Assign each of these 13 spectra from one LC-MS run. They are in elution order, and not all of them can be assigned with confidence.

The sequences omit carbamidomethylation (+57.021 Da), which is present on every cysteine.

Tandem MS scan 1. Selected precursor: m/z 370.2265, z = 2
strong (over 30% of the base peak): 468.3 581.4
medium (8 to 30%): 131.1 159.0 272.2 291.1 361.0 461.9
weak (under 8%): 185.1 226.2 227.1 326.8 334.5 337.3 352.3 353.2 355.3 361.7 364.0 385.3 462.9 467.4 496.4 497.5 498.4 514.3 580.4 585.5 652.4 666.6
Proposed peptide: SAIIEAK[Label:13C(6)15N(2)]
Confidence: 0.99
Formula: C26[13C]6H58N6[15N]2O11
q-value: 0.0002
Residues whose order the peaks leave open: S1-A2, A6-K7
Marked peaks: 131.1 (a_2), 159.0 (b_2), 226.2 (y_2), 272.2 (b_3), 291.1 (y_5++), 355.3 (y_3), 361.0 (parent-H2O++), 468.3 (y_4), 514.3 (b_5), 581.4 (y_5)

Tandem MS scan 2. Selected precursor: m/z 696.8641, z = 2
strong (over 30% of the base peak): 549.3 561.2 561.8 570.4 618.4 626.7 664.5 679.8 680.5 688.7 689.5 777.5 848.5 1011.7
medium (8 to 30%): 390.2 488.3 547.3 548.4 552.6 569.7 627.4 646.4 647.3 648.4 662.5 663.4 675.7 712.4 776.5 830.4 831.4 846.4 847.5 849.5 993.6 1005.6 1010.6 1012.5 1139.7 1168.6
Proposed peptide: LR[Label:13C(6)15N(4)]HSNLTQM[Oxidation]MK[Label:13C(6)15N(2)]
Confidence: 0.20
Also possible: LR[Label:13C(6)15N(4)]HSNLTQMM[Oxidation]K[Label:13C(6)15N(2)] (0.15); LKSAM[Oxidation]ANDQGITK (0.05)
Marked peaks for the first candidate: 561.2 (y_4), 618.4 (b_5), 662.5 (y_5), 663.4 (y_5 13C), 688.7 (parent-NH3++)

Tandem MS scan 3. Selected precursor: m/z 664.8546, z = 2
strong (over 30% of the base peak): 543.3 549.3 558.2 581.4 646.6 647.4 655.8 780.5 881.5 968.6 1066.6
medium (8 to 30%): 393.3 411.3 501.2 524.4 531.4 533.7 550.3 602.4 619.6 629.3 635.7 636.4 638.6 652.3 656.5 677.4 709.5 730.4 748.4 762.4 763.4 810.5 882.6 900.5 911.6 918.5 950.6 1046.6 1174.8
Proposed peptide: GGVFGTTQGLQQK[Label:13C(6)15N(2)]
Confidence: 0.99
Formula: C51[13C]6H93N15[15N]2O19
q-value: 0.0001
Residues whose order the peaks leave open: G2-V3, Q12-K13
Marked peaks: 393.3 (y_3-H2O), 411.3 (y_3), 501.2 (b_6-H2O), 524.4 (y_4), 558.2 (y_10++), 581.4 (y_5), 602.4 (b_7-H2O), 636.4 (y_12++), 655.8 (parent-H2O++), 709.5 (y_6), 730.4 (b_8-H2O), 748.4 (b_8), 810.5 (y_7), 900.5 (b_10-H2O), 911.6 (y_8), 918.5 (b_10), 950.6 (y_9-H2O), 968.6 (y_9), 1046.6 (b_11)

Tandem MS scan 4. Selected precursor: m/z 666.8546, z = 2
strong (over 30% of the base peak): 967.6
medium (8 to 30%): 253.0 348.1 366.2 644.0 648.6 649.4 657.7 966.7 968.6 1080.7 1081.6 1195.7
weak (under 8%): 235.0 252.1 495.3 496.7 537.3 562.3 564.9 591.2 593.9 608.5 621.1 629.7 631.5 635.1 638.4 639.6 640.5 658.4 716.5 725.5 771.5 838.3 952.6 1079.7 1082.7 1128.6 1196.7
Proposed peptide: HDIPVYINEPK[Label:13C(6)15N(2)]
Confidence: 0.99
Formula: C55[13C]6H93N13[15N]2O18
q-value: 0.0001
Residues whose order the peaks leave open: P4-V5, P10-K11
Marked peaks: 252.1 (y_2), 253.0 (b_2), 348.1 (b_3-H2O), 366.2 (b_3), 495.3 (y_4), 562.3 (b_5), 591.2 (y_5-NH3), 608.5 (y_5), 657.7 (parent-H2O++), 725.5 (b_6), 771.5 (y_6), 838.3 (b_7), 952.6 (b_8), 967.6 (y_8), 968.6 (y_8 13C), 1080.7 (y_9), 1195.7 (y_10), 1196.7 (y_10 13C)

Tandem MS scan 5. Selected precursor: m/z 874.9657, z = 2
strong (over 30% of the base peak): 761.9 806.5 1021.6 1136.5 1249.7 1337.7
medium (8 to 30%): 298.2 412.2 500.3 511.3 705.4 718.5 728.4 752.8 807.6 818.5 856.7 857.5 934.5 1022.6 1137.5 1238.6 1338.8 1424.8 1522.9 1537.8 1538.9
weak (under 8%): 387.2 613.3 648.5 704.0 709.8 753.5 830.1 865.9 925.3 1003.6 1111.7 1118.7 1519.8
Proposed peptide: ILSGELDSQTGHVSLGK[Label:13C(6)15N(2)]
Confidence: 0.99
Formula: C68[13C]6H125N19[15N]2O27
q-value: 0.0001
Residues whose order the peaks leave open: G4-E5, G16-K17
Marked peaks: 412.2 (y_4), 500.3 (b_5), 511.3 (y_5), 613.3 (b_6), 648.5 (y_6), 704.0 (b_14-H2O++), 705.4 (y_7), 718.5 (y_14++), 728.4 (b_7), 752.8 (y_15-H2O++), 761.9 (y_15++), 806.5 (y_8), 807.6 (y_8 13C), 818.5 (y_16++), 865.9 (parent-H2O++), 934.5 (y_9), 1003.6 (y_10-H2O), 1021.6 (y_10), 1022.6 (y_10 13C), 1118.7 (y_11-H2O), 1136.5 (y_11), 1137.5 (y_11 13C), 1238.6 (b_12), 1249.7 (y_12), 1337.7 (b_13), 1338.8 (b_13 13C), 1424.8 (b_14), 1519.8 (b_15-H2O), 1522.9 (y_15), 1537.8 (b_15), 1538.9 (b_15 13C)

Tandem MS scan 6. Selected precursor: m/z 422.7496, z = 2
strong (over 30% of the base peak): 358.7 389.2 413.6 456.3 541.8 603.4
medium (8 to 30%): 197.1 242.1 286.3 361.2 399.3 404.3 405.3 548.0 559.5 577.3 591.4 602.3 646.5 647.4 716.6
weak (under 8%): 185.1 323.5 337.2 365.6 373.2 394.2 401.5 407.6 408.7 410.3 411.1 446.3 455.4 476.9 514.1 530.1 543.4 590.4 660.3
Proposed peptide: GAIFGLTR[Label:13C(6)15N(4)]
Confidence: 0.99
Formula: C32[13C]6H63N7[15N]4O10
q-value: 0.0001
Residues whose order the peaks leave open: none
Marked peaks: 185.1 (y_1), 242.1 (b_3), 286.3 (y_2), 358.7 (y_6++), 361.2 (a_4), 389.2 (b_4), 394.2 (y_7++), 399.3 (y_3), 413.6 (parent-H2O++), 446.3 (b_5), 456.3 (y_4), 559.5 (b_6), 603.4 (y_5), 660.3 (b_7), 716.6 (y_6)

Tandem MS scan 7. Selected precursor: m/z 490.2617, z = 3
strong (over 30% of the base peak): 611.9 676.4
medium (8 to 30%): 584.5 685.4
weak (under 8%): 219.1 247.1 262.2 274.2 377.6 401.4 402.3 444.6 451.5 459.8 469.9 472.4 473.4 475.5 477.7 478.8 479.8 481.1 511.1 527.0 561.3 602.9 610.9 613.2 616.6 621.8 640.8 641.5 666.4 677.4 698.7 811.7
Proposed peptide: VFTYFLDEYK[Label:13C(6)15N(2)]K[Label:13C(6)15N(2)]
Confidence: 0.99
Formula: C60[13C]12H101N9[15N]4O19
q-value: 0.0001
Residues whose order the peaks leave open: Y4-K11
Marked peaks: 219.1 (a_2), 247.1 (b_2), 561.3 (y_8++), 602.9 (y_9-H2O++), 611.9 (y_9++), 676.4 (y_10-H2O++), 685.4 (y_10++)

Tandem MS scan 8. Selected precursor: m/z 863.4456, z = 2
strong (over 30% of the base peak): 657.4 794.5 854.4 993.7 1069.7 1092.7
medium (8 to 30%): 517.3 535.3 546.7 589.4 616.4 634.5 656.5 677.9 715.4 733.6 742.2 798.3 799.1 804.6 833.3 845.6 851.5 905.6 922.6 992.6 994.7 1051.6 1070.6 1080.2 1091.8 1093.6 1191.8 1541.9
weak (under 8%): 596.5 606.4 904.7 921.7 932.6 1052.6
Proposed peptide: ELEYVVAQHPFLDR[Label:13C(6)15N(4)]
Confidence: 0.99
Formula: C73[13C]6H118N16[15N]4O23
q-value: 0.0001
Residues whose order the peaks leave open: E1-E3, P10-D13
Marked peaks: 517.3 (b_4-H2O), 535.3 (b_4), 596.5 (y_10++), 606.4 (a_5), 616.4 (b_5-H2O), 634.5 (b_5), 657.4 (y_5), 677.9 (y_11++), 715.4 (b_6-H2O), 733.6 (b_6), 794.5 (y_6), 804.6 (b_7), 854.4 (parent-H2O++), 905.6 (y_7-NH3), 922.6 (y_7), 932.6 (b_8), 993.7 (y_8), 994.7 (y_8 13C), 1069.7 (b_9), 1070.6 (b_9 13C), 1092.7 (y_9), 1093.6 (y_9 13C), 1191.8 (y_10), 1541.9 (b_13)

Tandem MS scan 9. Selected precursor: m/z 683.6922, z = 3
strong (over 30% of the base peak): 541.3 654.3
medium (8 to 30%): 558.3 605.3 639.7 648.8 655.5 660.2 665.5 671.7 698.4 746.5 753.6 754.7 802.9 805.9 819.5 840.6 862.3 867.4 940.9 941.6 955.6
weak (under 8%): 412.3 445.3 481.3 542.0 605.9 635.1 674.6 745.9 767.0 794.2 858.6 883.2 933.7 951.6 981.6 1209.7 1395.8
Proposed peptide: APFEIK[Label:13C(6)15N(2)]DGDLDSVIEQVR[Label:13C(6)15N(4)]
Confidence: 0.99
Formula: C77[13C]12H143N17[15N]6O31
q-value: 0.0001
Residues whose order the peaks leave open: K6-D9, Q16-R18
Marked peaks: 412.3 (y_3), 445.3 (b_4), 541.3 (y_4), 558.3 (b_5), 605.3 (b_11++), 639.7 (b_12-H2O++), 648.8 (b_12++), 654.3 (y_5), 655.5 (y_5 13C), 660.2 (y_17+++), 698.4 (b_13++), 753.6 (y_6), 754.7 (y_6 13C), 794.2 (y_14-H2O++), 802.9 (y_14++), 819.5 (b_15++), 840.6 (y_7), 858.6 (y_15-H2O++), 867.4 (y_15++), 940.9 (y_16++), 955.6 (y_8), 981.6 (b_9), 1209.7 (b_11), 1395.8 (b_13)

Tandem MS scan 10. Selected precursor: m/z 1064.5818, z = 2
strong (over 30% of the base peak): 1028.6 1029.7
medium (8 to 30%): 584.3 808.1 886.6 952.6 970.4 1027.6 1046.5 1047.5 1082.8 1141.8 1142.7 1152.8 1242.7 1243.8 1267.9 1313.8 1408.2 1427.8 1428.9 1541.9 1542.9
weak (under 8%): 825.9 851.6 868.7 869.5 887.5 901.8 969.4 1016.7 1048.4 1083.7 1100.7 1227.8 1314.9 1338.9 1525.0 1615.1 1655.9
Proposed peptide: TSTLALNNATLPYALMLANK[Label:13C(6)15N(2)]
Confidence: 0.90
Formula: C88[13C]6H158N22[15N]2O29S
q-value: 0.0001
Residues whose order the peaks leave open: T1-L6, P12-L15, M16-K20
Marked peaks: 584.3 (y_5), 868.7 (b_9-H2O), 886.6 (b_9), 969.4 (b_10-H2O), 970.4 (y_18++ or b_10-NH3), 1028.6 (y_9), 1029.7 (y_9 13C), 1100.7 (b_11), 1141.8 (y_10), 1142.7 (y_10 13C), 1242.7 (y_11), 1243.8 (y_11 13C), 1313.8 (y_12), 1314.9 (y_12 13C), 1427.8 (y_13), 1428.9 (y_13 13C), 1525.0 (y_14-NH3), 1541.9 (y_14), 1542.9 (y_14 13C)

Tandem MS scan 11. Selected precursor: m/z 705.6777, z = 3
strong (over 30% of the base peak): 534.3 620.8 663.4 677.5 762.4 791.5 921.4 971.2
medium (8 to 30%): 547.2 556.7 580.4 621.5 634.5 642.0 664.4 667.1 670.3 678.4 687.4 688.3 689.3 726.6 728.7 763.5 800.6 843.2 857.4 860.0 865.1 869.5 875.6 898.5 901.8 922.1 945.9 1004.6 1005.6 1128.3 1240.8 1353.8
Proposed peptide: not identified

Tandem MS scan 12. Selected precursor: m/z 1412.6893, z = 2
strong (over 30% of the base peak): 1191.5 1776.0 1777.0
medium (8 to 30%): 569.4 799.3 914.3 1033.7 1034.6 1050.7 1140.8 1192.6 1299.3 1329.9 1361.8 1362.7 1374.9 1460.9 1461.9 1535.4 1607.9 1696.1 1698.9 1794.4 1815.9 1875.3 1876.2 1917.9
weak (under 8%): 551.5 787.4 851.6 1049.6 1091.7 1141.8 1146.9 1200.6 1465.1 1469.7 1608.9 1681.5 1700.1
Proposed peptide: VDSTEGVYVVPAFVGLGTPYWDSEAR[Label:13C(6)15N(4)]
Confidence: 0.90
Formula: C123[13C]6H188N26[15N]4O41
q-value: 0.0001
Residues whose order the peaks leave open: V1-Y8, G15-L16, G17-T18, P19-R26
Marked peaks: 569.4 (y_5-H2O), 851.6 (b_8), 1033.7 (y_8), 1049.6 (b_10), 1146.9 (b_11), 1191.5 (y_10), 1192.6 (y_10 13C), 1361.8 (y_12), 1460.9 (y_13), 1461.9 (y_13 13C), 1607.9 (y_14), 1608.9 (y_14 13C), 1776.0 (y_16), 1777.0 (y_16 13C)

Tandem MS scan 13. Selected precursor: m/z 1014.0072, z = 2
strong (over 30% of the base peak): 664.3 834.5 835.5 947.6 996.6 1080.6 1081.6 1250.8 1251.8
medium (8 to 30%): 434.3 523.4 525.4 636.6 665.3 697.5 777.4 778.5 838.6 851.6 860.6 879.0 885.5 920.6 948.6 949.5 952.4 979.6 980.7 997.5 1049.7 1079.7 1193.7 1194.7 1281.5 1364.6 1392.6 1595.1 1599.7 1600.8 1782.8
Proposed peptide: [Delta:H(2)C(2)]-MLYDDLGITEDVLNYVK
Confidence: 0.90
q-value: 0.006
Residues whose order the peaks leave open: M1-L2, E10-V12, N14-K17
Marked peaks: 434.3 (b_3), 523.4 (y_4), 636.6 (y_5), 664.3 (b_5), 665.3 (b_5 13C), 777.4 (b_6), 778.5 (b_6 13C), 834.5 (b_7), 835.5 (b_7 13C), 879.0 (y_15++), 947.6 (b_8), 948.6 (b_8 13C), 979.6 (y_8), 1080.6 (y_9), 1193.7 (y_10), 1194.7 (y_10 13C), 1250.8 (y_11)

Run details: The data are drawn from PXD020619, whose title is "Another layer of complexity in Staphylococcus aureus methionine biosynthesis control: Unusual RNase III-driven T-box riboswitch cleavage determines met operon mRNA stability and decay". Origin (species): Staphylococcus aureus subsp. aureus str. Newman. Proteins were cut into peptides with trypsin. Fragmented using CID. MS2 resolution: low (0.5 m/z tolerance).